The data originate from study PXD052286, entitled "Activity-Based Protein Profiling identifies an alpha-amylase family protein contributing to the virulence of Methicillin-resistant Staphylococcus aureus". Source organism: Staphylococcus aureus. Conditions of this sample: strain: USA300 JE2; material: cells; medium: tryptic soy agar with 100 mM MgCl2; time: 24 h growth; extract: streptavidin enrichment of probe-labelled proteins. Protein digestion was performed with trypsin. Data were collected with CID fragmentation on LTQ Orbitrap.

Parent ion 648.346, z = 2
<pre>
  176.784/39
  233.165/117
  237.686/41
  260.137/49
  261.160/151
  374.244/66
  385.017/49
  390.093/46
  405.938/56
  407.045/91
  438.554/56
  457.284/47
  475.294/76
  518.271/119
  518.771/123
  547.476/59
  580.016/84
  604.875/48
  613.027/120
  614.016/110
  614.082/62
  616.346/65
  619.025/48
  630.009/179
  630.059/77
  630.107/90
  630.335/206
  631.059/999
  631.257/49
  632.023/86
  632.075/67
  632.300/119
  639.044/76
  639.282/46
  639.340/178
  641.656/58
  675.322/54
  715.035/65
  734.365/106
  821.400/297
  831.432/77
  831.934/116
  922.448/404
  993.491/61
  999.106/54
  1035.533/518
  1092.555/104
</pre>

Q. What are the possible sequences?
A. IFITSTNTDVGK - high

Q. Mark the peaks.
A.
233.165	a2+
261.160	b2+
374.244	b3+
457.284	b4-H2O+
475.294	b4+
518.271	y10++
518.771	y10++ M+1
639.340	precursor-H2O++
734.365	y7+
821.400	y8+
922.448	y9+
993.491	b9+
1035.533	y10+
1092.555	b10+

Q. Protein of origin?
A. ATP-dependent dethiobiotin synthetase BioD (bioD1, A0AB74Q3L9), residues 3 to 14; the same sequence is also encoded elsewhere (other genes: 5).

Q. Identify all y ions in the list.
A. y7, y8, y9 and y10.